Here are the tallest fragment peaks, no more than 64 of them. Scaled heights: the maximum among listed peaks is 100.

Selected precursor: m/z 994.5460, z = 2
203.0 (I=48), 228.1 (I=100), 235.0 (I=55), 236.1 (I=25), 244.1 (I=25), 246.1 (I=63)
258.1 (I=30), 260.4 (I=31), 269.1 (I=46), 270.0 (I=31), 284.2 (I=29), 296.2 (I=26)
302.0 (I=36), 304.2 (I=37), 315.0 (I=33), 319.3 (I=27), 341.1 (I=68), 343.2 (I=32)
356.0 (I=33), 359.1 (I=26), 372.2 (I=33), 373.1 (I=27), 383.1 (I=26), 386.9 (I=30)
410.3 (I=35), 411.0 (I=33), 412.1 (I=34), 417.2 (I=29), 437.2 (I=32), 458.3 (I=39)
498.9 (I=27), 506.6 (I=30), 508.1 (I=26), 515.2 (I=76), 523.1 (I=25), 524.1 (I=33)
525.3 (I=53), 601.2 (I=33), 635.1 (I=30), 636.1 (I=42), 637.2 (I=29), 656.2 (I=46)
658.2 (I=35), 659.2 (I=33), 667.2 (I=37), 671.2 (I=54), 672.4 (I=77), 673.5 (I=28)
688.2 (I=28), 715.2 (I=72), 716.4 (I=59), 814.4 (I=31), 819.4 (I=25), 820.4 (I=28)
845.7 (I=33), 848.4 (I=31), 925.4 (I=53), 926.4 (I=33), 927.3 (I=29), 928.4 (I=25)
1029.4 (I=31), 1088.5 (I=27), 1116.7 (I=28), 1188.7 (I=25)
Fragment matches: {"y2": 246.1, "y4": 458.3, "y5": 515.2, "y9": 925.4, "b2": 228.1, "b3": 341.1}
Proposed peptide: LNLSNLPSSHPVTIGPDVK - confident
Calculated mass: 1987.0738 Da
Explained intensity: 17%
Backbone bonds with an ion: 6 of 18
From protein: ESX secretion system protein YukB (yukB, C0SPA7)
Protein's organism: Bacillus subtilis
Order not fixed by the main ion series: L1-N2, S4-H10, P11-I14, P16-D17, V18-K19

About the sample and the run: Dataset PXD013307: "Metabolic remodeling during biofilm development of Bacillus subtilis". The sample was taken from Bacillus subtilis subsp. subtilis NCIB 3610 = ATCC 6051 = DSM 10. Sample conditions: strain: NCIB 3610; material: pellicle biofilm cells; time: 32 h. The sample was digested using trypsin. Fragmentation | HCD. MS2 resolution: low (0.5 m/z tolerance).